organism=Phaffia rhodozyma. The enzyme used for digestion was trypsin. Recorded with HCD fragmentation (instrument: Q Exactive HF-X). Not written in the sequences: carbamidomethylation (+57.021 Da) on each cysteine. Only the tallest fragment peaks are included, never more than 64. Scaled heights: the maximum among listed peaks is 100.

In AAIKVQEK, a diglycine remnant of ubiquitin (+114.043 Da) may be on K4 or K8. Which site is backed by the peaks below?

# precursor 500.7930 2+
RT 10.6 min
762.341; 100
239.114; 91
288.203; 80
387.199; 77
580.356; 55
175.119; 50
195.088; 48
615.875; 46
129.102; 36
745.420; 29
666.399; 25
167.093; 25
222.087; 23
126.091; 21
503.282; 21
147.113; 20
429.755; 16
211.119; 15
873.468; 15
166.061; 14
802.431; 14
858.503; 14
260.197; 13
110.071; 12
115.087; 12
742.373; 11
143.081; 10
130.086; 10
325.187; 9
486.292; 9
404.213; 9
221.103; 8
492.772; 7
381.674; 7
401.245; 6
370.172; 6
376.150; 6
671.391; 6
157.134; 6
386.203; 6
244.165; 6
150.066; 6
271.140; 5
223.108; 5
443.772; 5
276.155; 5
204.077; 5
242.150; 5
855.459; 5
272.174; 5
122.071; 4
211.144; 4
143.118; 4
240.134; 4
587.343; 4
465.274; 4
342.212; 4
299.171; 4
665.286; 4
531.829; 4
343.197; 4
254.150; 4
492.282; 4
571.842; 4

Site = K4; peptide = AAIK(gg)VQEK. The ions y1 at 147.113, y3 at 404.213 and y4 at 503.282 fit K4 and not K8.

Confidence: very high, 99%
Fragment matches: y1 (147.11), y2 (276.16), y3 (404.21), y4 (503.28), y5 (745.42), y6 (858.50), y6 2+ (429.76), y7 2+ (465.27), b2 (143.08), y1-H2O (129.10), y1-NH3 (130.09), y3-H2O (386.20), a2 (115.09), parent-NH3 2+ (492.28)
Probably mixed in: KASQTPELK (2+), giving y2 (260.20), y4 (486.29), y5 (587.34), b7 (742.37), y7 (802.43), b8 (855.46), y8 (873.47)